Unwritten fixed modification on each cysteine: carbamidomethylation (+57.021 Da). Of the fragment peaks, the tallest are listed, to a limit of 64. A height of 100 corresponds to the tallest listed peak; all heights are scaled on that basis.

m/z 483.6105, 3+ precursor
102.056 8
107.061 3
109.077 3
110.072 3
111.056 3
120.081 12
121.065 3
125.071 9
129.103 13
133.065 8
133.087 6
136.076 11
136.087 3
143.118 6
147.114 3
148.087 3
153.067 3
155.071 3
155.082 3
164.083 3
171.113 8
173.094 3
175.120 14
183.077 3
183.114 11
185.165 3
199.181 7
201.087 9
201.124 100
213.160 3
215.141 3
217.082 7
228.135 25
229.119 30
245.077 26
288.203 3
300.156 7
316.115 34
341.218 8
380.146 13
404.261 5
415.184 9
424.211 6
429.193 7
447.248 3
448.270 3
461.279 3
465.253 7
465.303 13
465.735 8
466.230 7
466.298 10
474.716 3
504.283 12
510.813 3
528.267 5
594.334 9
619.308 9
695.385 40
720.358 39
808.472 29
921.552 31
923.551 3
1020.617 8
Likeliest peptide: IDEAVLITW(kyn)TKR
Conf.: 90%
Next best: none found
Modified residues: oxidation to kynurenine on W9
Molecular formula: C65H109N17O20
Matched intensity: 59%
Backbone bonds with an ion: 8 of 11
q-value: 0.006
Protein match: Hexokinase-1 (Hk1, P17710)
Organism: Mus musculus
Precursor neutral mass: 1447.810 Da
Order not shown by the fragments: I1-D2, E3-A4, T10-K11
Fragment ions:
ion	m/z
y1	175.120
y3	404.261
y4	594.334
y5	695.385
y6	808.472
y7	921.552
y7(2+)	461.279
y8	1020.617
y8(2+)	510.813
b2	229.119
b4	429.193
b5	528.267
a2	201.124
int. AV-28	143.118
int. AV	171.113
int. EA-28	173.094
int. EA-18	183.077
int. VL-28	185.165
int. EA	201.087
int. VL	213.160
int. IT	215.141
int. DE-28	217.082
int. DE	245.077
int. EAV	300.156
int. DEA	316.115
int. DEAV	415.184
immonium E	102.056

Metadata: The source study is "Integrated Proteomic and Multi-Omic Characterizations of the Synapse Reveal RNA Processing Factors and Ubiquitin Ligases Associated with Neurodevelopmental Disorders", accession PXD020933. Organisms in this study: Homo sapiens and Mus musculus. Experimental condition: material: cortex; genotype: wild type; treatment: immunoprecipitation with anti-CUL3; time: adult; extract: immunoprecipitate. For digestion, trypsin was used. Spectra were acquired by HCD fragmentation; the instrument was Q Exactive.